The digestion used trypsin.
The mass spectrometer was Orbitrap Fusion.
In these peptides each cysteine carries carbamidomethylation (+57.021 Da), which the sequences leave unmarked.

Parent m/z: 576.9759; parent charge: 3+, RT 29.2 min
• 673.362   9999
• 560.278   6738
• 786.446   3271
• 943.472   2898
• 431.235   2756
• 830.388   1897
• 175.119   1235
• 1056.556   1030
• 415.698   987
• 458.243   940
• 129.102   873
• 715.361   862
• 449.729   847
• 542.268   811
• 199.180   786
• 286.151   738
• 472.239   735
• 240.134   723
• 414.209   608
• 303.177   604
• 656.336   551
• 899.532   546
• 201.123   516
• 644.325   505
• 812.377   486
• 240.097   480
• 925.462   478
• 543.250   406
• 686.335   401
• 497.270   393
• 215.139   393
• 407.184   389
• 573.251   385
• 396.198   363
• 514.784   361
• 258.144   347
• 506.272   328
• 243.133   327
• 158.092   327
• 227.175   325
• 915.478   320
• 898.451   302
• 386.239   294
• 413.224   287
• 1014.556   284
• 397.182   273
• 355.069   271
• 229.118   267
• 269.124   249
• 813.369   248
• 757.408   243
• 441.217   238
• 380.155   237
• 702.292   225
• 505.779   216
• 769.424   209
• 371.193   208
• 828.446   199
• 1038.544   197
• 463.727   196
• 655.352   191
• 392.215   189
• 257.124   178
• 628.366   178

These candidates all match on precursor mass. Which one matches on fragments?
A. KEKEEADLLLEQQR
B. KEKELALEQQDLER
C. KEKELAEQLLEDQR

Candidate A. Compare the matched b and y ions: 17 for A, 4 for B and 6 for C.

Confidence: very strong
Marked peaks: 175.119 [y1] | 303.177 [y2] | 431.235 [y3] | 560.278 [y4] | 673.362 [y5] | 786.446 [y6] | 899.532 [y7] | 1014.556 [y8] | 258.144 [b2] | 386.239 [b3] | 644.325 [b5] | 715.361 [b6] | 830.388 [b7] | 415.698 [b7²⁺] | 943.472 [b8] | 472.239 [b8²⁺] | 1056.556 [b9] | 158.092 [y1-NH3] | 286.151 [y2-NH3] | 413.224 [y3-H2O] | 414.209 [y3-NH3] | 542.268 [y4-H2O] | 543.250 [y4-NH3] | 655.352 [y5-H2O] | 656.336 [y5-NH3] | 769.424 [y6-NH3] | 240.134 [b2-H2O] | 497.270 [b4-H2O] | 812.377 [b7-H2O] | 813.369 [b7-NH3] | 407.184 [b7-NH3²⁺] | 925.462 [b8-H2O] | 463.727 [b8-NH3²⁺] | 1038.544 [b9-H2O] | 915.478 [a8] | 199.180 [LL-CO internal] | 201.123 [DL-CO internal] | 215.139 [LE-CO internal] | 227.175 [LL internal] | 229.118 [DL internal] | 243.133 [LE internal] | 257.124 [QQ internal] | 371.193 [LEQ internal]